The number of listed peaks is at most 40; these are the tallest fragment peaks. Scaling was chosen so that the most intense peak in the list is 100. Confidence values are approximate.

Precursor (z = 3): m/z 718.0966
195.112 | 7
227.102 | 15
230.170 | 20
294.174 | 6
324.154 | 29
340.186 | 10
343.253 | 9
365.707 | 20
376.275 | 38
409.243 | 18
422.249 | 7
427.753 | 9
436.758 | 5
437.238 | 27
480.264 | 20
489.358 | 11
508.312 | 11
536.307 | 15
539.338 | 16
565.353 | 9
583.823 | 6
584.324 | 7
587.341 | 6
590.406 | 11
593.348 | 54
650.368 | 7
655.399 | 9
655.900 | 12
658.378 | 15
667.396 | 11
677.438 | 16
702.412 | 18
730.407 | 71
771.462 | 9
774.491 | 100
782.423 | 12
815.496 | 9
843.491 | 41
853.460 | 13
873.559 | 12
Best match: [+229.1629]-SYLHLPPEIVPSTLK[+229.1629]
Assignment confidence: 0.99
Other possibilities: none
PTMs: a TMT 6/10/11-plex tag on the N-terminus and a TMT 6/10/11-plex tag on K15; Calculated monoisotopic mass: 2151.2709 Da; Precursor mass error: -1.4 ppm; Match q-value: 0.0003
Peak assignments: internal PP 195.11 | internal PE 227.10 | whole tag 230.17 | internal PPE 324.15 | internal PEI 340.19 | b4 2+ 365.71 | y1 376.28 | b5 2+ 422.25 | internal LPPE 437.24 | b2 480.26 | y2 489.36 | internal PPEIV 536.31 | a3 565.35 | b8 2+ 583.82 | b8 2+ isotope 584.32 | y3 590.41 | b3 593.35 | y10 2+ 655.40 | y10 2+ isotope 655.90 | y4 677.44 | a4 702.41 | b4 730.41 | y12-H2O 2+ 771.46 | y5 774.49 | a5 815.50 | b5 843.49 | y6 873.56
Probably mixed in: [+229.1629]-LPM[+15.9949]ALTAENLADQYK[+229.1629] (3+), giving y2 539.34 | b3 587.34 | b4 658.38 | y3 667.40 | y4 782.42 | y5 853.46

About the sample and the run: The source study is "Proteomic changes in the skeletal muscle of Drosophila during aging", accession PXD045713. The sample was prepared from Drosophila melanogaster. The sample: run type: fraction series; strain: w1118; material: thorax (skeletal muscle), male; mixed conditions: age 1 week and 8 weeks; fraction: 4. Digestion of the proteins employed trypsin. The mass spectrometer used was Orbitrap Fusion, with HCD as the fragmentation method.